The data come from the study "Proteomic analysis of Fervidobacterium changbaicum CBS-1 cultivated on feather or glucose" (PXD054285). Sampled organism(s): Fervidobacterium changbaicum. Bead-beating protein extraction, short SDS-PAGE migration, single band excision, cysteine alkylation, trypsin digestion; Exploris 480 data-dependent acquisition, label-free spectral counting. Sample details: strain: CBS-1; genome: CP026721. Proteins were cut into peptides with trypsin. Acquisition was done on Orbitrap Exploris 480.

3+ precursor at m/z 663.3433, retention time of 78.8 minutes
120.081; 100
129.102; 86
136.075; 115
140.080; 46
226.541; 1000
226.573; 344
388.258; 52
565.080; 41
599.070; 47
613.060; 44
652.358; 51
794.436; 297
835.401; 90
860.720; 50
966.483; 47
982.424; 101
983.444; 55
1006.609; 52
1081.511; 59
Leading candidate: DPHSVLEGM[+15.9949]VIAAYTIGAK (prob. 90%)
Formula: C88H142N22O28S
Precursor mass error: -0.2 ppm
Share of listed intensity explained: 34%
Backbone bonds with an ion: 6 of 18
Order not fixed by the main ion series: D1-G8, Y14-T15, I16-K19
What each peak is:
120.081; 100 (?)
129.102; 86 (y1-H2O+)
136.075; 115 (Y immonium)
140.080; 46 (?)
226.541; 1000 (?)
226.573; 344 (?)
388.258; 52 (y4+)
565.080; 41 (?)
599.070; 47 (?)
613.060; 44 (?)
652.358; 51 (y6+)
794.436; 297 (y8+)
835.401; 90 (b8+)
860.720; 50 (?)
966.483; 47 (?)
982.424; 101 (b9+)
983.444; 55 (?)
1006.609; 52 (y10+)
1081.511; 59 (b10+)